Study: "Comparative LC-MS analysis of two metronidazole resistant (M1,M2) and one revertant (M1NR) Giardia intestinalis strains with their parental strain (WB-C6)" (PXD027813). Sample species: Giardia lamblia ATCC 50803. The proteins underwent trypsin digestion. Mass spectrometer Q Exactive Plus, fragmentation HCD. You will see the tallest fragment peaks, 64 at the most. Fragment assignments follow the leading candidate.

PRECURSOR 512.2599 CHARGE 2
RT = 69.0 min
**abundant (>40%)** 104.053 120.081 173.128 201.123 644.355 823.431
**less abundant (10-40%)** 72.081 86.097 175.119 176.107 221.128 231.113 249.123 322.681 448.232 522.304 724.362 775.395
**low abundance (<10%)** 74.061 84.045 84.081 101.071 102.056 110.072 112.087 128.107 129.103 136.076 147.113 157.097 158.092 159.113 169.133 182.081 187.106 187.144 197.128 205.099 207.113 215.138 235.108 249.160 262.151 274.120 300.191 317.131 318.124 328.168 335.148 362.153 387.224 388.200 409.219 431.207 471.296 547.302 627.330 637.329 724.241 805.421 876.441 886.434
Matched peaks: y1 +R 175.119, y2 +C[+57.0215] 335.148, y3 +L 448.232, y4 +V 547.302, y5 +P 644.355, y5++ 322.681, y6 +M 775.395, y6++ 388.200, y7 +T 876.441, b2 +FT 249.123, y1-NH3 158.092, y2-NH3 318.124, y3-NH3 431.207, y5-NH3 627.330, b2-H2O 231.113, b3-H2O 362.153, a2 221.128, internal-PV-CO 169.133, internal-PV 197.128, internal-LC[+57.0215] 274.120, internal-MPV 328.168, imm V 72.081, imm T 74.061, imm L/I 86.097, imm M 104.053, imm R-NH3 112.087, imm F 120.081
Top candidate: FTMPVLC[+57.0215]R 0.99
Precursor error: +1.1 ppm | Intensity explained: 59% | Source protein: Uridine nucleosidase (GL50803_0013272, A8BRI9) | Organism: Giardia intestinalis